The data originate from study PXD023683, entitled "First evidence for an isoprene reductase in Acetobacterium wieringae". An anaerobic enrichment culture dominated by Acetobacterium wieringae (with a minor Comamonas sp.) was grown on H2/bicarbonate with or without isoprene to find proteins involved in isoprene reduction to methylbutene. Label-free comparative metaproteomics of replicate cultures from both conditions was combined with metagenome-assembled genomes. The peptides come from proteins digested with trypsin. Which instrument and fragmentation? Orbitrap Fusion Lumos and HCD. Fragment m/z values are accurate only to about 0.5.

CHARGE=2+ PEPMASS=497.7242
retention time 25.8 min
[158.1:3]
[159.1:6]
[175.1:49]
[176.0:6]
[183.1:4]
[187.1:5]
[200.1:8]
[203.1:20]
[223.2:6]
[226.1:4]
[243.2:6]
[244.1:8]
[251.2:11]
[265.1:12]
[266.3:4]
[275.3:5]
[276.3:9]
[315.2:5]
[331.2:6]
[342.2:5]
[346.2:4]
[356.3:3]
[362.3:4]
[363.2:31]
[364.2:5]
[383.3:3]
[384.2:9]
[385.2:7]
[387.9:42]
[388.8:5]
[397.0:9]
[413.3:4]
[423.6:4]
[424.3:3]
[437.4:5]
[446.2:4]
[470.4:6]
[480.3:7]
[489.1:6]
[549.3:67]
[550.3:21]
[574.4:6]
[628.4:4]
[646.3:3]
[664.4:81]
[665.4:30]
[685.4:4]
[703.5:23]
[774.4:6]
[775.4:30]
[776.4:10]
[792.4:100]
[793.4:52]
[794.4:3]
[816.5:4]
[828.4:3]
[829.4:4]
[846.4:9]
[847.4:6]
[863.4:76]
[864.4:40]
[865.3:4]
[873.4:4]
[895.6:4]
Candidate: MAQDWSTR (confident, 99%)
Elemental formula: C41H63N13O14S | Monoisotopic mass: 993.4338 Da | Precursor error: +0.0 ppm | Matched intensity: 68% | Bonds covered: 6 of 7 | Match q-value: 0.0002 | Residues whose order the peaks leave open: T7-R8
Fragment matches: 159.1 -> W immonium, 175.1 -> y1 or a2, 203.1 -> b2, 276.3 -> y2, 331.2 -> b3, 346.2 -> y3-NH3, 363.2 -> y3, 364.2 -> y3 isotope, 397.0 -> y6²⁺, 446.2 -> b4, 549.3 -> y4, 550.3 -> y4 isotope, 646.3 -> y5-H2O, 664.4 -> y5, 665.4 -> y5 isotope, 774.4 -> y6-H2O, 792.4 -> y6, 793.4 -> y6 isotope, 846.4 -> y7-NH3, 847.4 -> y7-NH3 isotope, 863.4 -> y7, 864.4 -> y7 isotope